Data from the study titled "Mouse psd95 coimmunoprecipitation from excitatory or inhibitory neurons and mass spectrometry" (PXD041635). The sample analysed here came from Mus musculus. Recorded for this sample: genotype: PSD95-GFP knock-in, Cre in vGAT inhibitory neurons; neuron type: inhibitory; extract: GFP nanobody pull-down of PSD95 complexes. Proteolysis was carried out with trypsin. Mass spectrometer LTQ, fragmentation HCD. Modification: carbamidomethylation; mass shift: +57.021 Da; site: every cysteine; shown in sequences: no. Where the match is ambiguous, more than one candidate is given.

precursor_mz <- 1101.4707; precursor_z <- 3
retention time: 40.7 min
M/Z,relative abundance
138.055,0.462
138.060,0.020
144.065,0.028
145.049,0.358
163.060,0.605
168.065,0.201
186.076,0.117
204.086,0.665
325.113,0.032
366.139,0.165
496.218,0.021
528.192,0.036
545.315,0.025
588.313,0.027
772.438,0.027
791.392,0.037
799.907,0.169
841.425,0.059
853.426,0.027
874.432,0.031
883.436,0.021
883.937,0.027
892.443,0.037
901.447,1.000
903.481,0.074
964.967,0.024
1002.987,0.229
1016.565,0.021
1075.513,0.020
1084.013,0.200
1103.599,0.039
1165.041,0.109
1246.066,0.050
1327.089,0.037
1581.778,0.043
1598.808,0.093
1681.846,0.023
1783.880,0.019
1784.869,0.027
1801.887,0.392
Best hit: FAN(+1702.58)YSIMNLQNRK via the M+1 peak
Assignment confidence: 90%
Explained intensity: 74%
From protein: Glutamate receptor ionotropic, NMDA 1 (Grin1, P35438)
Residues: 348-360
Taxon: Mus musculus
Peak annotations: 138.06 [ox HexNAc fragment]; 144.07 [ox HexNAc fragment]; 168.07 [ox HexNAc-2H2O]; 186.08 [ox HexNAc-H2O]; 204.09 [ox HexNAc]; 366.14 [ox HexHexNAc]; 496.22 [b4]; 528.19 [ox Hex2HexNAc]; 545.32 [y4]; 772.44 [y6]; 799.91 [Y0++]; 901.45 [Y1++]; 903.48 [y7]; 1002.99 [Y2++]; 1016.57 [y8]; 1084.01 [Y3++]; 1103.60 [y9]; 1165.04 [Y4++]; 1246.07 [Y5++]; 1598.81 [Y0]; 1801.89 [Y1]